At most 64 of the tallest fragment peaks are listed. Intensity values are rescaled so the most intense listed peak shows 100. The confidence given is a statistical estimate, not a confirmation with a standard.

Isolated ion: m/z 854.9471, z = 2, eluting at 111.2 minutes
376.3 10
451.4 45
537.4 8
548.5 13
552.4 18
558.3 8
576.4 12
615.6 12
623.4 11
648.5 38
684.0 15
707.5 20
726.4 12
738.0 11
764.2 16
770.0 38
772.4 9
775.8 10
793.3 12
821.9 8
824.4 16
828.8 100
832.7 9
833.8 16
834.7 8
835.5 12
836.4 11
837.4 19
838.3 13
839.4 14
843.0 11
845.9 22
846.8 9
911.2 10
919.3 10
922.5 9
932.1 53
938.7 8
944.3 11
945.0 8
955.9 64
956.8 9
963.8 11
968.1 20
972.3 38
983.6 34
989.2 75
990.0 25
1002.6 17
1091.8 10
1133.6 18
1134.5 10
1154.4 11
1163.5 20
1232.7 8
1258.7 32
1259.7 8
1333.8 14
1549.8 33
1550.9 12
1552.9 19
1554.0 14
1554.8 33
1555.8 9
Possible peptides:
1) [TMTpro]-ATVMFEC[Carbamidomethyl]DK[TMTpro] (prob. 99%)
Modifications: a TMTpro tag on the N-terminus, carbamidomethylation on C7 and a TMTpro tag on K9; Monoisotopic mass: 1707.8821 Da; Precursor mass error: -1.4 ppm; Explained intensity: 21%; Cleavages seen: 6 of 8; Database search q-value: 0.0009; Source protein: Membrane cofactor protein (CD46, P15529); Location: 250-258; Species: Homo sapiens; Neutral mass: 1707.880 Da; Order not shown by the fragments: F5-E6, C7-D8
Identified fragments:
451.4 → y1
726.4 → y3
1002.6 → y5
1133.6 → y6
1232.7 → y7
1333.8 → y8
376.3 → b1
576.4 → b3
707.5 → b4
983.6 → b6
1258.7 → b8
548.5 → a3
1134.5 → y6 iso1
1259.7 → b8 iso1

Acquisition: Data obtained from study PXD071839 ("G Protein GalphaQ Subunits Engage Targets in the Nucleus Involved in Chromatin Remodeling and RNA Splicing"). The analysed material came from Homo sapiens. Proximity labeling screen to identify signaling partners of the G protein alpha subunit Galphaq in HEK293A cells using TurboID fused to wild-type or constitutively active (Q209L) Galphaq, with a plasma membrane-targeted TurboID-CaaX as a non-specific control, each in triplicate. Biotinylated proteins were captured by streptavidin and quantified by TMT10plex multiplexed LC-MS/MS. Conditions of this sample: strain: HEK293A; material: cells; extract: streptavidin pulldown of biotinylated proteins; multiplexed conditions: Galphaq(Q209L)-TurboID, Galphaq(wild type)-TurboID, TurboID-CaaX control. Enzymatic digestion was performed using trypsin. Note that the data were acquired on Orbitrap Fusion with CID fragmentation. Fragments were measured at unit resolution, so match them within 0.5 m/z.